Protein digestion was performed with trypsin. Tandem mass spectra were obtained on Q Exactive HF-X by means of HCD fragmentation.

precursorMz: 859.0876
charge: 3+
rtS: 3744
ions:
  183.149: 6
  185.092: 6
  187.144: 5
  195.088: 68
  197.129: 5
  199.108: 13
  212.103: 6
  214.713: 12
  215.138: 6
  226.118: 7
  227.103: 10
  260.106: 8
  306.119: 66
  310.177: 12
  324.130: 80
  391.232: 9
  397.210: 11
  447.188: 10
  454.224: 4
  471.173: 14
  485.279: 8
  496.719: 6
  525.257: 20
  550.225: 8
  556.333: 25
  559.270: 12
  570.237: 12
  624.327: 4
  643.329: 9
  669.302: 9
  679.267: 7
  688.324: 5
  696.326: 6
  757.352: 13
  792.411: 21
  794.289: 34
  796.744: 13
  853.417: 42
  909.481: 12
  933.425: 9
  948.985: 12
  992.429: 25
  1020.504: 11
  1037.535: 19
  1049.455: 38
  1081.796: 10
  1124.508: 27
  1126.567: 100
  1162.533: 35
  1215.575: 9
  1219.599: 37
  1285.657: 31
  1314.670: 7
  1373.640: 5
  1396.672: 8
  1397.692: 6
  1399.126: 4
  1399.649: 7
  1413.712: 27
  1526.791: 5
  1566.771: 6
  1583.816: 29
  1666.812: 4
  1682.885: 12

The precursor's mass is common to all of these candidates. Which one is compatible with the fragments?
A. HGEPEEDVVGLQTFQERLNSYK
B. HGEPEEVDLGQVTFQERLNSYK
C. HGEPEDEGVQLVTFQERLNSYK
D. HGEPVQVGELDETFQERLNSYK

Option A.

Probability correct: 99%
Explained peaks:
310.177: y2
397.210: y3
199.108: y3²⁺
624.327: y5
909.481: y7
1037.535: y8
1285.657: y10
643.329: y10²⁺
1413.712: y11
1526.791: y12
1583.816: y13
792.411: y13²⁺
1682.885: y14
948.985: y16²⁺
1126.567: y19²⁺
1219.599: y21²⁺
195.088: b2
324.130: b3
550.225: b5
679.267: b6
794.289: b7
447.188: b8²⁺
992.429: b9
496.719: b9²⁺
1049.455: b10
1162.533: b11
696.326: b13²⁺
1020.504: y8-NH3
1396.672: y11-NH3
1566.771: y13-NH3
306.119: b3-H2O
1373.640: b13-H2O
853.417: precursor-NH3³⁺
227.103: internal-EP
471.173: internal-PEED
570.237: internal-PEEDV